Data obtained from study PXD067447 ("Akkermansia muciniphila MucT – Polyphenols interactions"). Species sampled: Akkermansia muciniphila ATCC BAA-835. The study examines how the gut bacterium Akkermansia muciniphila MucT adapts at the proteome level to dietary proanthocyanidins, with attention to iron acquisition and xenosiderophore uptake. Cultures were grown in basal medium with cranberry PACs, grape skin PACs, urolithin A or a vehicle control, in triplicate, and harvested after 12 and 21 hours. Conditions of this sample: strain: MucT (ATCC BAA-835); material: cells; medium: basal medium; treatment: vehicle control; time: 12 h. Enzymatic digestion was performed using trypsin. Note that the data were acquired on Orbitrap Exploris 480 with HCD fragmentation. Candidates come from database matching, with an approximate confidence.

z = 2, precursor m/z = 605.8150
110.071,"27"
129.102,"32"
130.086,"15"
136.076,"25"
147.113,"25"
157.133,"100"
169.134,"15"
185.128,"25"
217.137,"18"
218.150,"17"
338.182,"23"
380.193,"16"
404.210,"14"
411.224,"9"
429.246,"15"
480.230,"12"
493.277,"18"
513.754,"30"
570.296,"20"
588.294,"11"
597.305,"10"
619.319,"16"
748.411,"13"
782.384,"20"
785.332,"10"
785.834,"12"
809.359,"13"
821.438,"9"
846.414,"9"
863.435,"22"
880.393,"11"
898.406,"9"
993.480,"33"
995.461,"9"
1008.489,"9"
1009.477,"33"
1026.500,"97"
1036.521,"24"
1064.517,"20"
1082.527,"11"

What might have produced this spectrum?
AIYDRYPNAK - 99%

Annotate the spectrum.
129.102 [y1-H2O+]; 130.086 [y1-NH3+]; 136.076 [imm. Y]; 147.113 [y1+]; 157.133 [a2+]; 185.128 [b2+]; 218.150 [y2+]; 429.246 [y4+]; 513.754 [y8++]; 570.296 [y9++]; 597.305 [precursor-NH3++]; 619.319 [b5+]; 748.411 [y6+]; 782.384 [b6+]; 846.414 [y7-NH3+]; 863.435 [y7+]; 993.480 [b8+]; 1008.489 [y8-H2O+]; 1009.477 [y8-NH3+]; 1026.500 [y8+]; 1036.521 [a9+]; 1064.517 [b9+]

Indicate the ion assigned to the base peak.
Ion a2+ is the peak at m/z 157.133: the first 2 residues (AI), charge 1+, minus CO.